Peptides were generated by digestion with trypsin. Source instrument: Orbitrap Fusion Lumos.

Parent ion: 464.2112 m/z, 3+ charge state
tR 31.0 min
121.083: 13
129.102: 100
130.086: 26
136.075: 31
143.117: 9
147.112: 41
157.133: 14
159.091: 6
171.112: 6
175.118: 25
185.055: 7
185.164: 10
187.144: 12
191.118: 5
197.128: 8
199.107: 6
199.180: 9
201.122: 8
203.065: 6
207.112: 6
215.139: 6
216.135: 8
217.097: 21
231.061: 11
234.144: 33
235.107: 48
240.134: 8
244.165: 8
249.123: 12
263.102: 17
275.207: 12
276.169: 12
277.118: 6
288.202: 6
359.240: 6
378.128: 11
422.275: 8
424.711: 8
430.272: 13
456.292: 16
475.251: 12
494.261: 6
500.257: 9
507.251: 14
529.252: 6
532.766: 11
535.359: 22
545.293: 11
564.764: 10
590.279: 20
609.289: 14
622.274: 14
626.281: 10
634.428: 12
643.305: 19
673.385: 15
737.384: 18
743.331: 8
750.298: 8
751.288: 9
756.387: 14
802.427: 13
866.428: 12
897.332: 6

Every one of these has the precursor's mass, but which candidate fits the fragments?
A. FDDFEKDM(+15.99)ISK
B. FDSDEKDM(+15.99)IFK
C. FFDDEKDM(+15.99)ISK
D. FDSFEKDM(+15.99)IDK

(A)

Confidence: 99%
Ions assigned: {"y1-H2O": 129.10, "a2": 235.11, "y1": 147.11, "y2": 234.14, "y1-NH3": 130.09, "y10-CH4SO^2": 590.28, "y6": 737.38, "b2": 263.10, "y6-CH4SO": 673.39, "y8^2": 507.25, "y10^2": 622.27, "y5": 609.29, "y7-CH4SO": 802.43, "y8-CH4SO^2": 475.25, "y7": 866.43, "b3": 378.13, "y9-CH4SO^2": 532.77, "y5-CH4SO": 545.29, "y9^2": 564.76, "y2-H2O": 216.14, "y7-H2O^2": 424.71, "y4": 494.26}